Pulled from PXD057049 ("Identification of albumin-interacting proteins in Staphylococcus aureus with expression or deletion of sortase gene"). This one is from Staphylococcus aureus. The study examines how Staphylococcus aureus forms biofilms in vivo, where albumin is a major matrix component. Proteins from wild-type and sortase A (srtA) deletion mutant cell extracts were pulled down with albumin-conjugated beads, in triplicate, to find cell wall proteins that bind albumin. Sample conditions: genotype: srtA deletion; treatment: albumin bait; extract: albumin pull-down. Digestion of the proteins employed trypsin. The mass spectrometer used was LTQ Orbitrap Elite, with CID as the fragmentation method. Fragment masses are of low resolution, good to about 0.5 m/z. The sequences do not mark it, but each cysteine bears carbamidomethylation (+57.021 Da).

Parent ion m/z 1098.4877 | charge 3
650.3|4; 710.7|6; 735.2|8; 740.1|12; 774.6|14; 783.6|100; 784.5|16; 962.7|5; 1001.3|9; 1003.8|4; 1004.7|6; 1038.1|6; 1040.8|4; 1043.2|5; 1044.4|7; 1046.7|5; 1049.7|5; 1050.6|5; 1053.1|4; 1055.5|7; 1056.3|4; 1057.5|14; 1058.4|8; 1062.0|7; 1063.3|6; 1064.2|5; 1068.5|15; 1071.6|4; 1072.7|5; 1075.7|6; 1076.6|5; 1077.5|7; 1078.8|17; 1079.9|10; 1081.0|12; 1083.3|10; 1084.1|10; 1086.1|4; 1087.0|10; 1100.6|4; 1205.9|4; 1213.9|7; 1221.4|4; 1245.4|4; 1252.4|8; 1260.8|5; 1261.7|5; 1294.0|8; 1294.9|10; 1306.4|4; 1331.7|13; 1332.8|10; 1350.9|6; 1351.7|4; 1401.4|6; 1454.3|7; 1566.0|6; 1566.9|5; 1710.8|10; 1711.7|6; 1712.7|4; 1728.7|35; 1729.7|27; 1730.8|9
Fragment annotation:
m/z 650.3: y5
m/z 1100.6: y9
m/z 1260.8: y10
m/z 1331.7: y11
m/z 783.6: y13++
m/z 962.7: y16++
m/z 1294.0: y21++
m/z 1401.4: y23++
m/z 1001.3: y25+++
m/z 1728.7: b14
m/z 774.6: y13-H2O++
m/z 1710.8: b14-H2O
m/z 1261.7: y10 13C
m/z 1332.8: y11 13C
m/z 1711.7: b14-H2O 13C
m/z 1729.7: b14 13C
ID: EYEATLE[Methyl]ECCAKDDPHACYSTVFDKLK [0.10]; EYEATLEE[Methyl]CCAKDDPHACYSTVFDKLK [0.10]; EYEATLEECCAKD[Methyl]DPHACYSTVFDKLK [0.05]; EYEATLEECCAKDD[Methyl]PHACYSTVFDKLK [0.05]